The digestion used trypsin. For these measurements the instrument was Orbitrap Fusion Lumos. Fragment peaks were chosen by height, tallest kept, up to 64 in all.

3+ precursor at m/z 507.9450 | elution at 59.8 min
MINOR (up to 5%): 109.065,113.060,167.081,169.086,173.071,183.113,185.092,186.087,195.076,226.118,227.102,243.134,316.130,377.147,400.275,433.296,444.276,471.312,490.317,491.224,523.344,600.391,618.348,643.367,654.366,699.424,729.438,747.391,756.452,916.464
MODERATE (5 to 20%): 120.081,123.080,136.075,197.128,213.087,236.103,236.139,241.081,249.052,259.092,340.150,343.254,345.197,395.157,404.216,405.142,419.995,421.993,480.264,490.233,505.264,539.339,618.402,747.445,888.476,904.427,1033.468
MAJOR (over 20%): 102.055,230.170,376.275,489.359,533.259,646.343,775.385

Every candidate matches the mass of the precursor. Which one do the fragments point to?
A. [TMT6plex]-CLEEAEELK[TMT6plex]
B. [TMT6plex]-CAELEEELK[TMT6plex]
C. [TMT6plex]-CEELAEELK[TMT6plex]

B, i.e. [TMT6plex]-CAELEEELK[TMT6plex]. How many b and y ions match? 7 for A, 10 for B and 7 for C.

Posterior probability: 99%
Interpreted peaks:
- immonium E, 102.06
- intact tag, 230.17
- EE-H2O internal, 241.08
- EL internal, 243.13
- EE internal, 259.09
- y1, 376.28
- b2, 404.22
- y2, 489.36
- a3, 505.26
- b3, 533.26
- y3-H2O, 600.39
- a4, 618.35
- y3, 618.40
- b4, 646.34
- y4-H2O, 729.44
- a5, 747.39
- y4, 747.45
- b5, 775.39
- b6, 904.43
- b7, 1033.47